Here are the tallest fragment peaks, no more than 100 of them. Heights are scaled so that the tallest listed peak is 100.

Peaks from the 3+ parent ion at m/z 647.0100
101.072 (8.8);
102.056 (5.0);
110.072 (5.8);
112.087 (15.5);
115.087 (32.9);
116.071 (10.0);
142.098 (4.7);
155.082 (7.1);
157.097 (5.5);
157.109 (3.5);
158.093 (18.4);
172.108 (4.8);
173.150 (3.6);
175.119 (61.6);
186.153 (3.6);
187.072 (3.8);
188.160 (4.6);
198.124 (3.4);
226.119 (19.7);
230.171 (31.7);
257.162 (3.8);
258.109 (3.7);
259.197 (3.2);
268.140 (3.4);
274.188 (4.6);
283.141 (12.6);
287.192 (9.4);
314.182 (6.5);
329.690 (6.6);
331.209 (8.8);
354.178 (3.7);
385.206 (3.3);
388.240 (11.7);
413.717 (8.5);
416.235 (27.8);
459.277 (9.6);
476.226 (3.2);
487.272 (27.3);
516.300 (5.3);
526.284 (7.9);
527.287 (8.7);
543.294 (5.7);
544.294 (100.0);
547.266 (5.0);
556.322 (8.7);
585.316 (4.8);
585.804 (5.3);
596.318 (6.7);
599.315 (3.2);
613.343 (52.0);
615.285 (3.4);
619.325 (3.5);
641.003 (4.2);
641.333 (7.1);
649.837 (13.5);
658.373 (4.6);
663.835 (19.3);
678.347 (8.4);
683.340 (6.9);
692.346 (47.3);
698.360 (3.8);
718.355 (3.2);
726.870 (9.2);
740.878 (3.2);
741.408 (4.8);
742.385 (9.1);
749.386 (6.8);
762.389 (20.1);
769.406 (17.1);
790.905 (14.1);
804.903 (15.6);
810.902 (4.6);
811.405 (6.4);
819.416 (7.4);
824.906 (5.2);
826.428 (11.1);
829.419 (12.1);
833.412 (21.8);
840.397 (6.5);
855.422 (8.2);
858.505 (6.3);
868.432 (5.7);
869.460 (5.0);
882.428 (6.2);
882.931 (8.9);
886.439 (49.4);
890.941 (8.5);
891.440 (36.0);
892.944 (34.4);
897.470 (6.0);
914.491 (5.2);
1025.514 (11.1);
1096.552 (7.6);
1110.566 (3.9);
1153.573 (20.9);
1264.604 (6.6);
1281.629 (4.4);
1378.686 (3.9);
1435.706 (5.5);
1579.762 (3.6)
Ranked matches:
  [+229.1629]-GEAGPQGARGSEGPQGVR [90%]
Formula: C76[13C]4H132N27[15N]O28
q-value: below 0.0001
Organism: Mus musculus
Neutral mass: 1938.008 Da
Residues whose order the peaks leave open: none
Annotation:
* 101.072 = imm Q
* 102.056 = imm E
* 112.087 = imm R-NH3
* 155.082 = internal GP
* 157.097 = internal GV
* 157.109 = y1-H2O+
* 158.093 = y1-NH3+
* 175.119 = y1+
* 187.072 = internal EG
* 198.124 = internal PQ-CO
* 226.119 = internal PQ
* 230.171 = tag ion
* 257.162 = y2-NH3+
* 258.109 = internal EAG
* 259.197 = a1+
* 274.188 = y2+
* 283.141 = internal GPQ
* 287.192 = b1+
* 314.182 = y3-NH3+
* 331.209 = y3+
* 354.178 = internal AGPQ
* 388.240 = a2+
* 416.235 = b2+
* 459.277 = a3+
* 487.272 = b3+
* 516.300 = a4+
* 526.284 = b4-H2O+
* 527.287 = b9++
* 544.294 = b4+
* 556.322 = y5+
* 585.804 = y12++
* 596.318 = y6-NH3+
* 599.315 = b11++
* 613.343 = y6+
* 641.003 = precursor-H2O+++
* 641.333 = precursor-NH3+++
* 649.837 = y13++
* 663.835 = b12++
* 683.340 = b13-H2O++
* 692.346 = b13++
* 698.360 = y14++
* 718.355 = y15-NH3++
* 726.870 = y15++
* 740.878 = b14++
* 741.408 = a6+
* 742.385 = y7+
* 762.389 = y16++
* 769.406 = b6+
* 804.903 = b15++
* 811.405 = y8-H2O+
* 824.906 = b16-NH3++
* 826.428 = b7+
* 829.419 = y8+
* 833.412 = b16++
* 868.432 = y9-H2O+
* 886.439 = y9+
* 897.470 = b8+
* 1025.514 = y10-NH3+
* 1096.552 = y11-NH3+
* 1153.573 = y12-NH3+
* 1281.629 = y13-NH3+
* 1378.686 = y14-NH3+
* 1435.706 = y15-NH3+

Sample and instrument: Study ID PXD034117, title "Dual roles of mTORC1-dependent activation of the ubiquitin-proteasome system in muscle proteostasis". The sample was taken from Mus musculus. Experimental condition: material: skeletal muscle. The digestion used trypsin. Acquisition was done on Q Exactive HF.